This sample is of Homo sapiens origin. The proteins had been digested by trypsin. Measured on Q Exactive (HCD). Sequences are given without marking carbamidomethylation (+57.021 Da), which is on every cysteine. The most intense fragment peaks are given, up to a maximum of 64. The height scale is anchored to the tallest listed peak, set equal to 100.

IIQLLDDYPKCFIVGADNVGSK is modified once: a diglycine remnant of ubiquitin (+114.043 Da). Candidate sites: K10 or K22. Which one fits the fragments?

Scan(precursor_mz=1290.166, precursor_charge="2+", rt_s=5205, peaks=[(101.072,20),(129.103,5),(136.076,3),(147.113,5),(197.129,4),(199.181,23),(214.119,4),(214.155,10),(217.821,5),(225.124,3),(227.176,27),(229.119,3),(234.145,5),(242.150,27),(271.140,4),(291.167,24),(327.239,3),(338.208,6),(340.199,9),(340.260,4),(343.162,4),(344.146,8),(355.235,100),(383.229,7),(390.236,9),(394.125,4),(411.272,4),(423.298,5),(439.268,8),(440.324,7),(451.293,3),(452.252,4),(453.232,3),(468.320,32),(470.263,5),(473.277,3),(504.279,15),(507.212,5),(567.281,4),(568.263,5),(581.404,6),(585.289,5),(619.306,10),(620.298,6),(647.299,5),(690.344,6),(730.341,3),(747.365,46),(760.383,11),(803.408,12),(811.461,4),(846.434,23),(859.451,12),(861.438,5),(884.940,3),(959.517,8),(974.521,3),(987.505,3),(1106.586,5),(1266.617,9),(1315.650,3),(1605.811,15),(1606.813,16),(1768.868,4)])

The assignment to K10 agrees with y3 at 291.167, y8 at 747.365 and y9 at 846.434, while the assignment to K22 does not. K10 is the site: IIQLLDDYPK[GG]CFIVGADNVGSK.

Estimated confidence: secure, 99%
Peaks accounted for:
147.113,y1
234.145,y2
291.167,y3
390.236,y4
504.279,y5
619.306,y6
690.344,y7
747.365,y8
846.434,y9
959.517,y10
1106.586,y11
1266.617,y12
1605.811,y14
803.408,y14^2+
1768.868,y15
884.940,y15^2+
227.176,b2
355.235,b3
468.320,b4
581.404,b5
811.461,b7
974.521,b8
129.103,y1-18
730.341,y8-17
338.208,b3-17
451.293,b4-17
199.181,a2
327.239,a3
440.324,a4
214.119,internal NV
214.155,internal IQ-28
229.119,internal LD
242.150,internal IQ
271.140,internal NVG
340.199,internal PK[GG]
343.162,internal VGAD
344.146,internal LDD
394.125,internal DDY
470.263,internal QLLD
507.212,internal LDDY
647.299,internal PK[GG]CF
760.383,internal PK[GG]CFI
859.451,internal PK[GG]CFIV
101.072,imm Q
136.076,imm Y
1606.813,y14 13C